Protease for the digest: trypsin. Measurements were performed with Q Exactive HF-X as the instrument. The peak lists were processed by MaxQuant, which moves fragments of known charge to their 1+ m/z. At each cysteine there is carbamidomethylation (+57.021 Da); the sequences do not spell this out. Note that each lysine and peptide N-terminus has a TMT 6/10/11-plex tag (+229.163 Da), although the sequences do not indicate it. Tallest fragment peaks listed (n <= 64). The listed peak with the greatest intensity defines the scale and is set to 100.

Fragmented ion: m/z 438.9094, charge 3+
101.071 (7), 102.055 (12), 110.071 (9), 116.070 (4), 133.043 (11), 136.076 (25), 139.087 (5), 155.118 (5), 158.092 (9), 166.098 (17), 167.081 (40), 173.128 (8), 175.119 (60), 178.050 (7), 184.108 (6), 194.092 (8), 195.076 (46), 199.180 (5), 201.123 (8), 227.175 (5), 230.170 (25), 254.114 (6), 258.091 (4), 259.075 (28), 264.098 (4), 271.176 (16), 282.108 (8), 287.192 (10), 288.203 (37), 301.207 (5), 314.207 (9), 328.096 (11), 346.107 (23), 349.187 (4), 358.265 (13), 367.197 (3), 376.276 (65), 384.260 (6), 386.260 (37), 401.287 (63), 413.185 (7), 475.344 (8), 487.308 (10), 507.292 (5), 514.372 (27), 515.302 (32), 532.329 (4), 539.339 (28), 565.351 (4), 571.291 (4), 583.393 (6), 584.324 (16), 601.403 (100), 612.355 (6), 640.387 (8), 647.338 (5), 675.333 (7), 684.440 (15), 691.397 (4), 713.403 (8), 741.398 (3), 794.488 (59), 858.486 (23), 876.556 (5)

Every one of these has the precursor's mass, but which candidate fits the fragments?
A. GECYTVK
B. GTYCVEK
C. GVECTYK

Choose C, GVECTYK.

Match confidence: confident
Matched peaks: immonium E at 102.055 | immonium C(cam) at 133.043 | immonium Y at 136.076 | tag ion at 230.170 | b1 at 287.192 | a2 at 358.265 | y1 at 376.276 | b2 at 386.260 | a3 at 487.308 | b3 at 515.302 | y2 at 539.339 | y3 at 640.387 | a4 at 647.338 | b4 at 675.333